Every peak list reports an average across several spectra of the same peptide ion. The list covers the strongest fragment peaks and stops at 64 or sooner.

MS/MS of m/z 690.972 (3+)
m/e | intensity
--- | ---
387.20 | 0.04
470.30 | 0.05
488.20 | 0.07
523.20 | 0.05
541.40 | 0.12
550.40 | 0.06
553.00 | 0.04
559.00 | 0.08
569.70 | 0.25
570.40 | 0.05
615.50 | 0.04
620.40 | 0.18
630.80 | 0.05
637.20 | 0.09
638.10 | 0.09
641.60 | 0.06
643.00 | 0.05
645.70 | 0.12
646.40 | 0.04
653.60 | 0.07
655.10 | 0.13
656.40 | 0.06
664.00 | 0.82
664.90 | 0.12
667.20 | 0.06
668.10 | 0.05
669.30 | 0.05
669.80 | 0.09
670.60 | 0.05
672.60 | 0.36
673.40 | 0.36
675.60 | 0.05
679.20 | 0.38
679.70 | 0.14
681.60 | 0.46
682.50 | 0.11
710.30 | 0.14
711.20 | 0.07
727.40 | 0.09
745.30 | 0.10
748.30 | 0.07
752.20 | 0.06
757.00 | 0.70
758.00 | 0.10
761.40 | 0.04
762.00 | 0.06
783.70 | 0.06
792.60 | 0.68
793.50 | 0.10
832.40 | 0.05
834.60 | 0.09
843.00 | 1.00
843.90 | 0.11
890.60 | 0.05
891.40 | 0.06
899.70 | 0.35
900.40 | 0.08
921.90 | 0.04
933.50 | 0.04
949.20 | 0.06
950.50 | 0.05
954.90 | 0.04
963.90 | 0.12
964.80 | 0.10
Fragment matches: 550.40 y4; 710.30 y5; 569.70 y8(2+); 620.40 y9(2+); 664.00 y10(2+); 757.00 y11(2+); 792.60 y12(2+); 843.00 y13(2+); 963.90 y15(2+); 387.20 b4; 488.20 b5; 745.30 b7; 832.40 b8; 933.50 b9; 681.60 b12(2+); 761.40 b13(2+); 541.40 b6-H2O; 727.40 b7-H2O; 899.70 y14(2+) or b15(2+); 711.20 y5 M+1
Peptide call: GSELTAWSTHQYC[+57.0215]EM[+15.9949]VR - secure, 99%
Mods: carbamidomethylation on C13 and oxidation on M15 | Elemental formula: C87H131N25O30S2 | Explained intensity: 57% | Cleavages seen: 9 of 16 | From protein: Putative aldehyde dehydrogenase-like protein C21C3 (SPBC21C3.15c, Q9P7K9) | Residues: 162-178 | Residues whose order the peaks leave open: G1-S2, E3-L4, H10-Y12, E14-R17

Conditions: Material from Schizosaccharomyces pombe was analysed. These are CID spectra. The fragment scans are low resolution (about ±0.5 m/z).